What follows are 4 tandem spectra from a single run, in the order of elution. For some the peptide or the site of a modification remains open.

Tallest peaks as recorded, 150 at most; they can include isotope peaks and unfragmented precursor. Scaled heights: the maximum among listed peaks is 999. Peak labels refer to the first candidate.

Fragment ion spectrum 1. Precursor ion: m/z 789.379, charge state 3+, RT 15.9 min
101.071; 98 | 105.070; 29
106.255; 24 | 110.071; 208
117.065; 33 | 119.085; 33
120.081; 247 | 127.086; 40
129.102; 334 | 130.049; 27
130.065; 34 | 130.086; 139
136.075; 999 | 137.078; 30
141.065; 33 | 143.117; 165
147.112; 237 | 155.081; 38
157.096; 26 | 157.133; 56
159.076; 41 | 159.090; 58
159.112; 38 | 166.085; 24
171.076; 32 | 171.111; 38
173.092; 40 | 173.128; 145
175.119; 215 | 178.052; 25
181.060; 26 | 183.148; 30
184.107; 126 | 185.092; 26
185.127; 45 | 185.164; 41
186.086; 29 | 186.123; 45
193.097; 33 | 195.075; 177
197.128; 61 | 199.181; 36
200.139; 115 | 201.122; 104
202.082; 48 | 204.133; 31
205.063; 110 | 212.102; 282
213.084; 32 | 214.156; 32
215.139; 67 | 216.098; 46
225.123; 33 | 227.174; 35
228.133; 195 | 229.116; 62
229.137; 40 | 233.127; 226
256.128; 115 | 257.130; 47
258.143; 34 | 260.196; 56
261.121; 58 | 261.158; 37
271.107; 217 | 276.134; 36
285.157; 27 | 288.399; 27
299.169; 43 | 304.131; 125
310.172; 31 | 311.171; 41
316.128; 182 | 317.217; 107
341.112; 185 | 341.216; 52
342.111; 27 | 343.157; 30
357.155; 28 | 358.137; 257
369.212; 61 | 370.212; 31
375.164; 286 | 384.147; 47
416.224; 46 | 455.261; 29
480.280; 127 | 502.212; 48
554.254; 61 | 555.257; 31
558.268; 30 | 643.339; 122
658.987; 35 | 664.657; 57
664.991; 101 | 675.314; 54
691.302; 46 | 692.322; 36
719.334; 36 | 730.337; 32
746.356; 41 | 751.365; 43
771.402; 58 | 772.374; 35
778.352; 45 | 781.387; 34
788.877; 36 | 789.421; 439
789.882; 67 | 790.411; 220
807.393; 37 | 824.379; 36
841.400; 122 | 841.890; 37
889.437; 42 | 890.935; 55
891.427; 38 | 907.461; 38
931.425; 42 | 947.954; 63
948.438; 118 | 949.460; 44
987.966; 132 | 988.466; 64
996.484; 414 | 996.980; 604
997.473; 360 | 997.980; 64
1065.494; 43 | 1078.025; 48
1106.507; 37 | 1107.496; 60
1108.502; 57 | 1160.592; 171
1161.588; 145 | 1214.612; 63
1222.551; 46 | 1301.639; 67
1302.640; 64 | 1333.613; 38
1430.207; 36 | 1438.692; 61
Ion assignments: 147.112 -> y1+ +K, 260.196 -> y2+ +L, 317.217 -> y3+ +G, 159.112 -> y3++, 480.280 -> y4+ +Y, 643.339 -> y5+ +Y, 771.402 -> y6+ +Q, 1214.612 -> y10+, 1301.639 -> y11+ +S, 841.400 -> y14++ +D[Carbamidomethyl]AH, 890.935 -> y15++ +V, 947.954 -> y16++ +N, 996.484 -> y17++ +P, 664.657 -> y17+++, 751.365 -> y19+++ +PY, 212.102 -> b2+ +NP, 375.164 -> b3+ +Y, 129.102 -> y1-H2O+, 130.086 -> y1-NH3+, 987.966 -> y17-NH3++, 195.075 -> b2-NH3+, 357.155 -> b3-H2O+, 358.137 -> b3-NH3+, 184.107 -> a2+, 143.117 -> internal GL-CO, 171.111 -> internal GL, 199.181 -> internal LL-CO, 227.174 -> internal LL, 233.127 -> internal PY-CO, 261.121 -> internal PY, 311.171 -> internal PNV, 343.157 -> internal VD[Carbamidomethyl]A, 554.254 -> internal PNVD[Carbamidomethyl]A, 101.071 -> immonium Q, 110.071 -> immonium H, 136.075 -> immonium Y, 137.078 -> immonium Y 13C, 555.257 -> internal PNVD[Carbamidomethyl]A 13C, 664.991 -> y17+++ 13C, 988.466 -> y17-NH3++ 13C, 996.980 -> y17++ 13C, 997.473 -> y17++ 13C2, 997.980 -> y17++ 13C3, 1302.640 -> y11+ 13C
Assignment: NPYPNVD[Carbamidomethyl]AHSGC[Carbamidomethyl]LLQYYGLK
Conf.: 0.50
Close rivals: NPYPNVDAH[Carbamidomethyl]SGC[Carbamidomethyl]LLQYYGLK (prob. 0.20)
Same sequence; the site is what is uncertain.

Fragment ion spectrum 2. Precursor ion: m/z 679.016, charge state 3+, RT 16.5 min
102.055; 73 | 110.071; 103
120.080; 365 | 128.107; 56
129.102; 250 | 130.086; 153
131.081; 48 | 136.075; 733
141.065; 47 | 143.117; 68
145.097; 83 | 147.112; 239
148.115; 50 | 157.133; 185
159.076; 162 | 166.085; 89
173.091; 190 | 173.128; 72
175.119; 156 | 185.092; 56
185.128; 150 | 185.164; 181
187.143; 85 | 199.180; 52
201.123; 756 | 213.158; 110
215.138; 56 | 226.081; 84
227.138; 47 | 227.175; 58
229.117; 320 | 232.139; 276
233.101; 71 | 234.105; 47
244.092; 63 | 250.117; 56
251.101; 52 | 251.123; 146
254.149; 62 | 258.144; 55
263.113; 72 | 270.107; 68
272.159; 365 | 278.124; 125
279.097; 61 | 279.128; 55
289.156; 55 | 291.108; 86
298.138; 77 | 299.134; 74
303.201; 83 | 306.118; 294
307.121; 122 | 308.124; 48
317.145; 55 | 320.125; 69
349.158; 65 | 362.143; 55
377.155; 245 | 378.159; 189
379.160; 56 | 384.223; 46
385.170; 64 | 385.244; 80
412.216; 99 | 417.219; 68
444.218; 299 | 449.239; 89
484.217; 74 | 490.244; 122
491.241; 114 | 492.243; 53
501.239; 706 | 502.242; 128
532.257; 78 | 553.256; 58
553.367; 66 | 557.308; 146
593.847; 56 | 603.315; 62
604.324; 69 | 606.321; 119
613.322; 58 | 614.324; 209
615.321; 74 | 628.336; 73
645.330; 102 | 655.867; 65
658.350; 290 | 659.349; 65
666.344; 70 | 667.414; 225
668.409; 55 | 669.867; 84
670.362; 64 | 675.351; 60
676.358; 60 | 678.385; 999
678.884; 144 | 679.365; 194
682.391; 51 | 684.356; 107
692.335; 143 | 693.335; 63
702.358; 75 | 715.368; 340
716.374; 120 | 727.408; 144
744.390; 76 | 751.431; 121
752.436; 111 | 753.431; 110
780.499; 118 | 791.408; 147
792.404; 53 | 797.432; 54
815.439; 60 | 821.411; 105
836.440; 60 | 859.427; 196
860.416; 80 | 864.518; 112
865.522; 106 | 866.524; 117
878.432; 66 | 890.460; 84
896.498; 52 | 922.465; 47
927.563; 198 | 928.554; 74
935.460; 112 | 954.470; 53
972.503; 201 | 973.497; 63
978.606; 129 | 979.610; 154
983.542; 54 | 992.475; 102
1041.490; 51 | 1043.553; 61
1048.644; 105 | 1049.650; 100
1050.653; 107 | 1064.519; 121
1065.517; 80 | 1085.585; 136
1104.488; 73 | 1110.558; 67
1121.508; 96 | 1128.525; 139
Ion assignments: 175.119 -> y1+ +R, 232.139 -> y2+ +G, 501.239 -> y4+ +PD[Carbamidomethyl], 251.123 -> y4++, 614.324 -> y5+ +L, 715.368 -> y6+ +T, 878.432 -> y7+ +Y, 992.475 -> y8+ +N, 1121.508 -> y9+ +E, 185.128 -> b2+ +LA, 272.159 -> b3+ +S, 702.358 -> b7+, 815.439 -> b8+ +L, 1043.553 -> b10+ +VE, 484.217 -> y4-NH3+, 860.416 -> y7-H2O+, 1104.488 -> y9-NH3+, 254.149 -> b3-H2O+, 684.356 -> b7-H2O+, 797.432 -> b8-H2O+, 896.498 -> b9-H2O+, 157.133 -> a2+, 379.160 -> internal NYT, 492.243 -> internal NYTL, 102.055 -> immonium E, 136.075 -> immonium Y, 502.242 -> y4+ 13C, 716.374 -> y6+ 13C
Assignment: LASETTVLVENYTLPD[Carbamidomethyl]GR
Conf.: 0.75

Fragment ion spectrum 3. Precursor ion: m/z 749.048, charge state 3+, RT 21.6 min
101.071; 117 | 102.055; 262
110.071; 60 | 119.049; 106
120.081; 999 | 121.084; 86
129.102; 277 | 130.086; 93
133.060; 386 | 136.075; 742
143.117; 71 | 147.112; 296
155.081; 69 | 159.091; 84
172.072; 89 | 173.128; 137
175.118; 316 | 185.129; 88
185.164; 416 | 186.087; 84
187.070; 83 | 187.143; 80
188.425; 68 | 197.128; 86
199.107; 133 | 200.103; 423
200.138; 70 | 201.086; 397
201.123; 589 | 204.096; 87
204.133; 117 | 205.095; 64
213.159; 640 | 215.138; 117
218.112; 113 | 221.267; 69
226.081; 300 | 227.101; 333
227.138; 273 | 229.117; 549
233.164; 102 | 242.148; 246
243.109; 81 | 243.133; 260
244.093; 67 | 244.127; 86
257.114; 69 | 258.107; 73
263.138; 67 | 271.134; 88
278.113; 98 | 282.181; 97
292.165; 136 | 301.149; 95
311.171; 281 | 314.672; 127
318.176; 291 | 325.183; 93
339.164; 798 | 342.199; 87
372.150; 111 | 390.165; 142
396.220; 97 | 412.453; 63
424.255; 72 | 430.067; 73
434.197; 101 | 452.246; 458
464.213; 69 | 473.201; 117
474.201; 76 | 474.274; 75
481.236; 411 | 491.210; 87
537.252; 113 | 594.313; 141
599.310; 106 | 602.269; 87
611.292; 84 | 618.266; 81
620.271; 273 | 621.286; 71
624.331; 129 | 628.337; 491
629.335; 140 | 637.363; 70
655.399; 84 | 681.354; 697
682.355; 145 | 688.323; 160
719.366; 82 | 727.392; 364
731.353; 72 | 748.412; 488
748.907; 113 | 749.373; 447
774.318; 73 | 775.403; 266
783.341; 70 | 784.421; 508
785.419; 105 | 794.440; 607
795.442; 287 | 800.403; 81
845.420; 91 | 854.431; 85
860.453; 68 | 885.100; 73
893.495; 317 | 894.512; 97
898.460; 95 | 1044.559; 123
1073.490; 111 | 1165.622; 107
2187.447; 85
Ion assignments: 147.112 -> y1+ +K, 204.133 -> y2+ +G, 318.176 -> y3+ +N, 481.236 -> y4+ +Y, 594.313 -> y5+ +I, 681.354 -> y6+ +S, 794.440 -> y7+ +I, 893.495 -> y8+ +V, 229.117 -> b2+ +LD, 342.199 -> b3+ +L, 731.353 -> b6+ +PEY, 129.102 -> y1-H2O+, 130.086 -> y1-NH3+, 301.149 -> y3-NH3+, 464.213 -> y4-NH3+, 201.123 -> a2+, 372.150 -> internal NQE, 390.165 -> internal PEY, 491.210 -> internal PEYT, 101.071 -> immonium Q, 102.055 -> immonium E, 120.081 -> immonium F, 136.075 -> immonium Y, 121.084 -> immonium F 13C, 682.355 -> y6+ 13C, 795.442 -> y7+ 13C
Assignment: LDLPEYTFNQEVISIYNGK via the M+2 peak
Conf.: 0.99
Mods: none
Share of listed intensity explained: 35%

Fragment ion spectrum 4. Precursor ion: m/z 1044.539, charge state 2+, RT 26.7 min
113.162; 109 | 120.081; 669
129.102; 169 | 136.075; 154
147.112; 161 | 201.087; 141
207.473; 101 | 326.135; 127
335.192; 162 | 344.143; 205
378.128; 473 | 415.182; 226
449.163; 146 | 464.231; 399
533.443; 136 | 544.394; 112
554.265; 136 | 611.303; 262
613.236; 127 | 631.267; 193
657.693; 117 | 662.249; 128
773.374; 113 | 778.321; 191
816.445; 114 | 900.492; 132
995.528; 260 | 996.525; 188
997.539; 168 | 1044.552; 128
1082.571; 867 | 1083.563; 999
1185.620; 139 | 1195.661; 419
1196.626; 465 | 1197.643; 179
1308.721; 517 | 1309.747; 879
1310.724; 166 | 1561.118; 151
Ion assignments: 147.112 -> y1+ +K, 335.192 -> y3+ +ST, 464.231 -> y4+ +E, 611.303 -> y5+ +F, 995.528 -> y9+, 1082.571 -> y10+ +S, 1195.661 -> y11+ +I, 1308.721 -> y12+ +L, 378.128 -> b3+ +FDD, 449.163 -> b4+ +A, 778.321 -> b7+ +ETV, 129.102 -> y1-H2O+, 201.087 -> internal AE, 120.081 -> immonium F, 996.525 -> y9+ 13C
Assignment: FDDAETVLISGITLFESTK via the M+2 peak
Conf.: 0.99
Mods: none
Share of listed intensity explained: 48%

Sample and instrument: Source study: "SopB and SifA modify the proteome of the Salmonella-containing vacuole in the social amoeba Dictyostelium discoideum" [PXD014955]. The study covers Dictyostelium discoideum and Salmonella enterica subsp. enterica serovar Typhimurium str. 14028S. Experimental condition: fraction: gel slice 6. Enzyme used for proteolysis: trypsin. Precursors were fragmented using HCD; instrument: Q Exactive.